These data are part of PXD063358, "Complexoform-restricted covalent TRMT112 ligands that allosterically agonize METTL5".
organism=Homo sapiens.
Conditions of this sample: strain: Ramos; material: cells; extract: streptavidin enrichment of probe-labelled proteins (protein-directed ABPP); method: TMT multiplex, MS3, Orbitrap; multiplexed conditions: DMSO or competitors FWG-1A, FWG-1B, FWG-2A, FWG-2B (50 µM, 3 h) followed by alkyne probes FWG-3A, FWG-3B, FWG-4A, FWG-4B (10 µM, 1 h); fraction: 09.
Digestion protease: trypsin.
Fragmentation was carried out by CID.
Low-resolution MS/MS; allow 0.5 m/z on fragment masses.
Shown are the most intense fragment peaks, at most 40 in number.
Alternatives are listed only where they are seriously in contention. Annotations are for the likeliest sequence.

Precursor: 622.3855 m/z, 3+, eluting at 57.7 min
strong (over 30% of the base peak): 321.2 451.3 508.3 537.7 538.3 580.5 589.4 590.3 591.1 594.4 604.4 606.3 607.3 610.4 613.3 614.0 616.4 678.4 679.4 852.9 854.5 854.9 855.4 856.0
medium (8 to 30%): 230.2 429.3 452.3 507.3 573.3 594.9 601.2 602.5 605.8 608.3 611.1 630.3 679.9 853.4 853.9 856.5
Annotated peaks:
451.3,y1
508.3,y2
538.3,b7 2+
589.4,y3-H2O
594.4,b8 2+
607.3,y3
608.3,y3 13C
616.4,precursor-H2O 3+
630.3,b9 2+
678.4,y4
679.4,b10 2+
Proposed peptide: (+304.21)-RLSIEGNIAVGK(+304.21) - 99%
Chemical formula: C70[13C]14H147N19[15N]4O23; Intensity explained: 35%; Source protein: Deoxyguanosine kinase, mitochondrial (DGUOK, Q16854); Observed mass: 1864.135 Da